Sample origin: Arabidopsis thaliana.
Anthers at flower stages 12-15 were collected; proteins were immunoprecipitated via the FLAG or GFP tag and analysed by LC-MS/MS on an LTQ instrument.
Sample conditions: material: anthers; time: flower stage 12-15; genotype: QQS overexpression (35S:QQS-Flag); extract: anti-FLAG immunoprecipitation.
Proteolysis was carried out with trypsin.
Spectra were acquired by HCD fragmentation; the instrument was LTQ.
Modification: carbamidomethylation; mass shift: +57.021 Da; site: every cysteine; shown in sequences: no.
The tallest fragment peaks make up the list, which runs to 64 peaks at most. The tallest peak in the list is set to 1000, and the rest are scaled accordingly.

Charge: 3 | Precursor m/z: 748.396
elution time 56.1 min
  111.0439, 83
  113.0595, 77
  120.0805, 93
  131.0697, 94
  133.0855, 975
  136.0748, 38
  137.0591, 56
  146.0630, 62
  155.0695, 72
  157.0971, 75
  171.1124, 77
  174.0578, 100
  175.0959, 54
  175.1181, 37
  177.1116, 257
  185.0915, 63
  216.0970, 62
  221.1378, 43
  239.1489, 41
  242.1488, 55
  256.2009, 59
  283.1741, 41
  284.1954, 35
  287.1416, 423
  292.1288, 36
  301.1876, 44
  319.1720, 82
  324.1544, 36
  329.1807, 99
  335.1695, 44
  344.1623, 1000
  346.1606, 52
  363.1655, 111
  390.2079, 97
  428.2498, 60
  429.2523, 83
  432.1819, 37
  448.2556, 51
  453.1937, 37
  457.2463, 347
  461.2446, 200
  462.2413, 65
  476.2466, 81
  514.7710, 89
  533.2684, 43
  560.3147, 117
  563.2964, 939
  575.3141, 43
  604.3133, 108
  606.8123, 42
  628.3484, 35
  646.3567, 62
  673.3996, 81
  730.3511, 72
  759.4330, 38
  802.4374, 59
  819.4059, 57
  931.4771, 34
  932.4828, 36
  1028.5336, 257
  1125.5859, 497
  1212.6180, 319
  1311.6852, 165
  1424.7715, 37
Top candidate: (+42.01)-MLGIFSGAIVSPPEELVAAGSR
Match probability: 99%
Mods: acetylation on the N-terminus; Elemental formula: C100H163N25O31S; Calculated mass: 2242.1668 Da; Bonds covered: 18 of 21; Precursor neutral mass: 2242.166 Da; Order not fixed by the main ion series: S6-A8, G20-S21
Peak assignments: b3 344.1623, y11(2+) 563.2964, y11 1125.5859, b2 287.1416, b4 457.2463, y12 1212.6180, y10 1028.5336, y5 461.2446, y13 1311.6852, y6 560.3147, internal-FSGA 363.1655, b5 604.3133, b1 174.0578, internal-SGAI 329.1807, y4 390.2079, immonium F 120.0805, y10(2+) 514.7710, a4 429.2523, y3 319.1720, y7 673.3996, internal-LG 171.1124, internal-SP-28 157.0971, b7-18 730.3511, internal-SP 185.0915, internal-SGA 216.0970, a1 146.0630, y8 802.4374, b8 819.4059, internal-GAI 242.1488, y12(2+) 606.8123, y14 1424.7715, y1 175.1181, internal-PPEE 453.1937, internal-FSG 292.1288, internal-PPE 324.1544, b9 932.4828, internal-LGI 284.1954, y9 931.4771